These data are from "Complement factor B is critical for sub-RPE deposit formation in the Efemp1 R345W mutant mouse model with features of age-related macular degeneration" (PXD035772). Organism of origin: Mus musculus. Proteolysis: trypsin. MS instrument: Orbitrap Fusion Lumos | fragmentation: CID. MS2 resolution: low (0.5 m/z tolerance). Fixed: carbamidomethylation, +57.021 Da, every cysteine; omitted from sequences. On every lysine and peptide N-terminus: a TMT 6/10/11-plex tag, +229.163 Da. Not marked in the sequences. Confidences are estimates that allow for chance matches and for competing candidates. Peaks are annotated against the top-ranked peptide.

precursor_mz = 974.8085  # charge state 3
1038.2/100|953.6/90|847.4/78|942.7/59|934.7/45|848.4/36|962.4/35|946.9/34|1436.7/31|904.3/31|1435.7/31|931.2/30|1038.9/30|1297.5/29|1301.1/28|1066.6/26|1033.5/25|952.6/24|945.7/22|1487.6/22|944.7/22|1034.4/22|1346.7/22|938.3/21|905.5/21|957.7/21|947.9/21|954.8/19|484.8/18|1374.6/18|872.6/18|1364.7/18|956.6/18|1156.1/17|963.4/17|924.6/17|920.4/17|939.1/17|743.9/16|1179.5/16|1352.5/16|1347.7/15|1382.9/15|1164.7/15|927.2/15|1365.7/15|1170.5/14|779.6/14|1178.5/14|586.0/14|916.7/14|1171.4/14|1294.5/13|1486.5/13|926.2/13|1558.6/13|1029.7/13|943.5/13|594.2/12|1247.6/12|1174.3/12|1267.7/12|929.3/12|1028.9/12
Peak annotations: y4 at 594.2; y7 at 847.4; y8 at 962.4; y9 at 1033.5; y10 at 1170.5; y12 at 1487.6; y13 at 1558.6; y16^2 at 929.3; y23^2 at 1297.5; b9 at 1178.5; b11 at 1364.7; b12 at 1435.7; b15^2 at 945.7; b17^2 at 1038.2; b23^2 at 1374.6; b10-H2O at 1247.6; b11-H2O at 1346.7; b20-H2O^2 at 1156.1; y7 isotope at 848.4; y8 isotope at 963.4; b11-H2O isotope at 1347.7; b11 isotope at 1365.7; b12 isotope at 1436.7
Proposed sequence: VFGETTNSLSVAW(+15.99)DHADGPVQQYR
Assignment confidence: likely
Other candidates: n/a